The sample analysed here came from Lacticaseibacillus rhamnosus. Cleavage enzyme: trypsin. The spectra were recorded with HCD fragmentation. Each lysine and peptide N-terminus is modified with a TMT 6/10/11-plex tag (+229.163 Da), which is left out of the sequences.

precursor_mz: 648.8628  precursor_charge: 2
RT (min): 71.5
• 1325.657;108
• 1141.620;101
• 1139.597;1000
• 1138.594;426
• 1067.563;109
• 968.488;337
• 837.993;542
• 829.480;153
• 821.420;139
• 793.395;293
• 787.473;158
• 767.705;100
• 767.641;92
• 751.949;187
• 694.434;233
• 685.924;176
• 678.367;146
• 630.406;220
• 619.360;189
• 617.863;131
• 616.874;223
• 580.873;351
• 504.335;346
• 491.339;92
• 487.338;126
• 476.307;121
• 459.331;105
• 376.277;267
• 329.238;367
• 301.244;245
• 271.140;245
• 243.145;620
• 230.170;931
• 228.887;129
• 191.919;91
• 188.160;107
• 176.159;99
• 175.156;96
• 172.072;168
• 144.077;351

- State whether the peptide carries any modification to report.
  The answer is no.

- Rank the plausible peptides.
  VFSDDAGK
Probability: 99%

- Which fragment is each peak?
  cleaved tag (230.170), b1 (329.238), y3 (504.335), y7 (968.488), b5 (793.395), y1 (376.277), a1 (301.244), y4 (619.360), b4 (678.367), y6 (821.420), b2 (476.307)

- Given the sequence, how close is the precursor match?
  The error is -1.3 ppm relative to the theoretical m/z of 648.8636.

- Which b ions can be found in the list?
  b1, b2, b4 and b5.

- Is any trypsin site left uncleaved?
  It has none.

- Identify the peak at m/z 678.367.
  The ion b4 accounts for m/z 678.367: the first 4 residues (VFSD), charge 1+.